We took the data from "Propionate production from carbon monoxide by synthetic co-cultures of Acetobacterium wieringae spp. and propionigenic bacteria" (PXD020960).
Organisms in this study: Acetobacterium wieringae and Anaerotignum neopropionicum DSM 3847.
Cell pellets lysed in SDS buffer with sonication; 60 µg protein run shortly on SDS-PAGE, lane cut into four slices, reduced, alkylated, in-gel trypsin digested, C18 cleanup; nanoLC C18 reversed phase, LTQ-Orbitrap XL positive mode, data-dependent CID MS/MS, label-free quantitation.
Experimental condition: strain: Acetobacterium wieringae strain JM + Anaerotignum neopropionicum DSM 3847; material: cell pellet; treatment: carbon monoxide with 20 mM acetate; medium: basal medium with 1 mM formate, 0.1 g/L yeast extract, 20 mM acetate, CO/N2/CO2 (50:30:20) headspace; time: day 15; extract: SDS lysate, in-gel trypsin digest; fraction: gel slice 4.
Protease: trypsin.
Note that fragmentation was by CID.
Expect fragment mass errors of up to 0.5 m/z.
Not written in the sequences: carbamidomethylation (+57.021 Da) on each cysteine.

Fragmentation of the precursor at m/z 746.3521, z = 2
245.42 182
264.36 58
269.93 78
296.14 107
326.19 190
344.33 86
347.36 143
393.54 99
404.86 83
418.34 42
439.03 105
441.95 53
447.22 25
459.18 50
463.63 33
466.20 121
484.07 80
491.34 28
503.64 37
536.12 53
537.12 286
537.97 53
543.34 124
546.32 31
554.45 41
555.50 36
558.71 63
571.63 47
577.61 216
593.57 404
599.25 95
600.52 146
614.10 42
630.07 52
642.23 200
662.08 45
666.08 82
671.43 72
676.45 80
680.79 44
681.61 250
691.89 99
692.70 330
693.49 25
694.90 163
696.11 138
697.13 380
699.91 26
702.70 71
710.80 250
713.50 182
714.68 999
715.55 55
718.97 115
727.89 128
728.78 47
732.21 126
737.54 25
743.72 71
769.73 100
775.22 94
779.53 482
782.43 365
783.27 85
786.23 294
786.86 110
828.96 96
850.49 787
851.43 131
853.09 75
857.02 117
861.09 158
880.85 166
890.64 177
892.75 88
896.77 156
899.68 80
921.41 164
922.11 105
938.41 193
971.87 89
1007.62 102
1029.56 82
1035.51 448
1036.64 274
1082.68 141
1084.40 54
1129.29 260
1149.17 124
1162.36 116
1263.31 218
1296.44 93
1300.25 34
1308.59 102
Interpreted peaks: b3-H2O+ = 326.19; b3+ = 344.33; y4-NH3+ = 447.22; a5+ = 543.34; b5-NH3+ = 554.45; y5+ = 593.57; b6+ = 642.23; y6+ = 692.70; b7+ = 713.50; precursor-H2O++ = 737.54; y7+ = 779.53; b8-H2O+ = 782.43; b8-H2O+ M+1 = 783.27; y8+ = 850.49; y8+ M+1 = 851.43; b9+ = 899.68; y9+ = 921.41; y10+ = 1035.51; y10+ M+1 = 1036.64
Proposed peptide: MPDLNAASVEAAM[Oxidation]R (prob. 99%)
Elemental formula: C60H102N18O22S2; Calculated monoisotopic mass: 1490.6857 Da; Precursor error: +2.6 ppm; Explained intensity: 33%; Backbone bonds with an ion: 7 of 13; Species: Acetobacterium wieringae; Measured neutral mass: 1490.690 Da; Residues whose order the peaks leave open: M1-D3, E10-R14